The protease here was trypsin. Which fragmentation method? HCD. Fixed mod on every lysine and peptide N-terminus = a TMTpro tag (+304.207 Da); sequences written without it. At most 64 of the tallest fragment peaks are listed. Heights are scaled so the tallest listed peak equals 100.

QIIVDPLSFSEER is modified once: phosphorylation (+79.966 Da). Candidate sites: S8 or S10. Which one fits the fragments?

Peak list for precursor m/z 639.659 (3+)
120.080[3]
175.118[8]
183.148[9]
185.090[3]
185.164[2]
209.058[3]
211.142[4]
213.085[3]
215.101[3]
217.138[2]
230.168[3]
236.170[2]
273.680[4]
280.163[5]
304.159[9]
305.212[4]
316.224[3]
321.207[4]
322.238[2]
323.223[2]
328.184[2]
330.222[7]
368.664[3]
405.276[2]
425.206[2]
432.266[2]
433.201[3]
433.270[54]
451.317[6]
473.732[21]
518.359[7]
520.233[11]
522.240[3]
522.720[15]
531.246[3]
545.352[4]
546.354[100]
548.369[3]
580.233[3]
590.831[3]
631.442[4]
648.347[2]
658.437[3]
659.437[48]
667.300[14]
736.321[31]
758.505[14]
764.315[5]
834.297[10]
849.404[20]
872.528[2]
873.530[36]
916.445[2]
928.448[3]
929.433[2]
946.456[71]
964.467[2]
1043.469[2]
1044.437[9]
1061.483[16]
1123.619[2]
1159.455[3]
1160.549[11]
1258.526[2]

The site is S8, that is, QIIVDPLS(ph)FSEER. Placement on S8 fits y4 at 520.233 and y5 at 667.300; placement on S10 does not.

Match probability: 99%
Peak labels:
ion	m/z
F immonium	120.080
y1	175.118
int(PL-CO)	183.148
int(DP-CO)	185.090
int(PL)	211.142
int(DP)	213.085
int(VD)	215.101
y2	304.159
whole tag	305.212
int(IVD)	328.184
y6-H3PO4^2+	368.664
a1	405.276
y7-H3PO4^2+	425.206
y3	433.201
b1	433.270
y8-H3PO4^2+	473.732
a2	518.359
y4	520.233
y8^2+	522.720
y9-H3PO4^2+	531.246
b2	546.354
y9^2+	580.233
a3	631.442
b3	659.437
y5	667.300
y6-H3PO4	736.321
b4	758.505
y6	834.297
y7-H3PO4	849.404
b5	873.530
y8-H3PO4	946.456
y8	1044.437
y9-H3PO4	1061.483
y9	1159.455
y10-H3PO4	1160.549
y10	1258.526